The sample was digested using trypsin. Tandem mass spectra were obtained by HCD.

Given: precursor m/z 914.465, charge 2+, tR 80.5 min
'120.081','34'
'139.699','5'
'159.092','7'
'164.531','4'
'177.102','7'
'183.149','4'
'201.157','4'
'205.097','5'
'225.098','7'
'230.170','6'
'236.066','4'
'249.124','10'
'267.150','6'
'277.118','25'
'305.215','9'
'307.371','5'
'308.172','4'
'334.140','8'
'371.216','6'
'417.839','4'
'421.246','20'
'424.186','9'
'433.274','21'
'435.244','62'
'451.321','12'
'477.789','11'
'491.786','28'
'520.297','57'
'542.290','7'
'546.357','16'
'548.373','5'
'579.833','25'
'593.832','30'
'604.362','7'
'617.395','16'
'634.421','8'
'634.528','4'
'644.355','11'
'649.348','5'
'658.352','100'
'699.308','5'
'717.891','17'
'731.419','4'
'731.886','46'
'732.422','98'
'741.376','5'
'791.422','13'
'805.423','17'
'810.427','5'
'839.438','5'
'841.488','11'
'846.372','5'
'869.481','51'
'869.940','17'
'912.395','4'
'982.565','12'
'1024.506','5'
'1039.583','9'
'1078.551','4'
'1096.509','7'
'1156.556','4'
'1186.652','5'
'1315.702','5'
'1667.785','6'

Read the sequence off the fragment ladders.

A precursor at m/z 914.465 with charge 2+ means a neutral mass of 1826.915 Da.

With a proton (1.007) as the starting point, the b ladder from the N-terminus reads:
b1 433.274: +432.267 = Q with the terminal +304.21
b2 546.357: +113.083 = L/I
b3 617.395: +71.038 = A
b4 732.422: +115.027 = D
b5 869.481: +137.059 = H
b6 982.565: +113.084 = L/I
b7 1039.583: +57.018 = G
b8 1186.652: +147.069 = F
b9 1315.702: +129.050 = E
From the final b ion to the full peptide (MH+, water subtracted): 494.21 = unidentified residues

Result: [TMTpro]-QLADHLGFE<gap 494.21>, incomplete where a mass is shown. I and L are not distinguished.

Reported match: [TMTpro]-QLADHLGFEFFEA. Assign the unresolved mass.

- FFEA: calculated 494.217, observed 494.21
Peptide mass: 1826.916 Da (calculated).

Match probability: 99%
Peak annotations:
immonium F	120.081
int(GF-CO)	177.102
int(GF)	205.097
int(FE-CO)	249.124
int(FE)	277.118
tag ion	305.215
int(HLG)	308.172
int(GFE)	334.140
int(FEF)	424.186
b1	433.274
b6^2	491.786
b7^2	520.297
b2	546.357
b8^2	593.832
b3	617.395
b9-H2O^2	649.348
b9^2	658.352
b10^2	731.886
b4	732.422
b11^2	805.423
a5	841.488
y7	846.372
b5	869.481
b12^2	869.940
b6	982.565
b7	1039.583
y9	1096.509
b8	1186.652
b9	1315.702